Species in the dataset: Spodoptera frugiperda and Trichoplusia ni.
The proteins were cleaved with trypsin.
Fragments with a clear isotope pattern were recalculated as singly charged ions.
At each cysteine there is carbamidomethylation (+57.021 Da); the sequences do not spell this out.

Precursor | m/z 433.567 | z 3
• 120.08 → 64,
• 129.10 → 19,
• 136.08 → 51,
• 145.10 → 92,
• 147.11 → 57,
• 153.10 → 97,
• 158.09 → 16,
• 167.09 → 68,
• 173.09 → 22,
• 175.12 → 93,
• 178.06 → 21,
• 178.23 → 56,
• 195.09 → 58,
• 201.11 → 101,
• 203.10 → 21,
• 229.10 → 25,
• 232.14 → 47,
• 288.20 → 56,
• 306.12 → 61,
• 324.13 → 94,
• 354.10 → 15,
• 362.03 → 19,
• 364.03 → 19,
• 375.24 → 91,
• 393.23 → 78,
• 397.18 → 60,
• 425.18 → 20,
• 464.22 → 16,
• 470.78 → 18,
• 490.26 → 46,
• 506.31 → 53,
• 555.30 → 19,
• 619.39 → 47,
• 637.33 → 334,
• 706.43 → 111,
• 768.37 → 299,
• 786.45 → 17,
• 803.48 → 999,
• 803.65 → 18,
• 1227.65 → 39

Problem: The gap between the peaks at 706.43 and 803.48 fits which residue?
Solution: Taking the difference yields 97.05, in agreement with proline (P), residue mass 97.05.

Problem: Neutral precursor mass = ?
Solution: The neutral mass is 1297.679 Da, from (m/z − 1.00728) × 3.

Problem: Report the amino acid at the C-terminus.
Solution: That is arginine (R).

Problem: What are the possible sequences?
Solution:
* ATEGHPSLLFAR: confident, 99%

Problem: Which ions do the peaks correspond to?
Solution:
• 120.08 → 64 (imm(F)),
• 129.10 → 19 (n/a),
• 136.08 → 51 (n/a),
• 145.10 → 92 (a2),
• 147.11 → 57 (n/a),
• 153.10 → 97 (n/a),
• 158.09 → 16 (y1-NH3),
• 167.09 → 68 (int. GH-CO),
• 173.09 → 22 (b2),
• 175.12 → 93 (y1),
• 178.06 → 21 (n/a),
• 178.23 → 56 (n/a),
• 195.09 → 58 (int. GH),
• 201.11 → 101 (n/a),
• 203.10 → 21 (n/a),
• 229.10 → 25 (n/a),
• 232.14 → 47 (n/a),
• 288.20 → 56 (n/a),
• 306.12 → 61 (int. EGH-H2O),
• 324.13 → 94 (int. EGH),
• 354.10 → 15 (n/a),
• 362.03 → 19 (n/a),
• 364.03 → 19 (n/a),
• 375.24 → 91 (n/a),
• 393.23 → 78 (y3),
• 397.18 → 60 (n/a),
• 425.18 → 20 (int. TEGH),
• 464.22 → 16 (n/a),
• 470.78 → 18 (y8^2+),
• 490.26 → 46 (n/a),
• 506.31 → 53 (y4),
• 555.30 → 19 (y10-NH3^2+),
• 619.39 → 47 (y5),
• 637.33 → 334 (n/a),
• 706.43 → 111 (y6),
• 768.37 → 299 (n/a),
• 786.45 → 17 (y7-NH3),
• 803.48 → 999 (y7),
• 803.65 → 18 (n/a),
• 1227.65 → 39 (y11)

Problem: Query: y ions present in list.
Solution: y1, y3, y4, y5, y6, y7, y8 and y11.